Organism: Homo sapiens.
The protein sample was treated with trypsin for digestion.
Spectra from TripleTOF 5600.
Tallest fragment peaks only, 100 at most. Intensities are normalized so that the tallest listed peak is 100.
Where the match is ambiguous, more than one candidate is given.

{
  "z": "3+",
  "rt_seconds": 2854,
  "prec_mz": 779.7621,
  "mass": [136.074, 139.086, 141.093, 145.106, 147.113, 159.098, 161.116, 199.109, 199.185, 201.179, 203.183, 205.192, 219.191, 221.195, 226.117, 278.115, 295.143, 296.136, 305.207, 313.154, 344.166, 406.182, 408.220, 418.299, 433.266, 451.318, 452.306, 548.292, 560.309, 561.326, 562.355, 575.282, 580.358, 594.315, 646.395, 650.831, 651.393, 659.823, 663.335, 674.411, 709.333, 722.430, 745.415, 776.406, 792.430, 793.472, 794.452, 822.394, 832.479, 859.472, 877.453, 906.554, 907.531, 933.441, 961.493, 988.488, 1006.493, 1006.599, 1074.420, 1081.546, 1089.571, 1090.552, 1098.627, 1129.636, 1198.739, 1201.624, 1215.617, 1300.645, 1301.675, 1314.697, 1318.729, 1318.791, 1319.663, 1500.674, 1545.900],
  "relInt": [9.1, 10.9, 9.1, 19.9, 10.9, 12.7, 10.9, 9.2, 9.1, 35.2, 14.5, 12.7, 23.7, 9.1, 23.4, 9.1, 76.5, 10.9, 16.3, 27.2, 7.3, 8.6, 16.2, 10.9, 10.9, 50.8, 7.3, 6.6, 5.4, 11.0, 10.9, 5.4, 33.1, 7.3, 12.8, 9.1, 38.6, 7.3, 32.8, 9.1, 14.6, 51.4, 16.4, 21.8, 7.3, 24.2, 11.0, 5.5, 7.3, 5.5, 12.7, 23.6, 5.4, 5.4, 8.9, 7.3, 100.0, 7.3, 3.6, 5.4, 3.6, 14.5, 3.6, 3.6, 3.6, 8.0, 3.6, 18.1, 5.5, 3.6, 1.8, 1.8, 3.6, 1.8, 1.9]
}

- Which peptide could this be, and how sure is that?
  (itraq8)-NEDITEPQSILAAAEK(itraq8)
Chance of being right: 0.99

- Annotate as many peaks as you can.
  451.318 [y1]; 548.292 [b2]; 562.355 [y2-H2O]; 580.358 [y2]; 651.393 [y3]; 722.430 [y4]; 776.406 [b4]; 793.472 [y5]; 877.453 [b5]; 906.554 [y6]; 988.488 [b6-H2O]; 1006.493 [b6]; 1300.645 [b9-H2O]

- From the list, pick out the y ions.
  y1, y2, y3, y4, y5 and y6.

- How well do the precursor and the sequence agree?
  Error -1.7 ppm vs. calculated m/z 779.7634.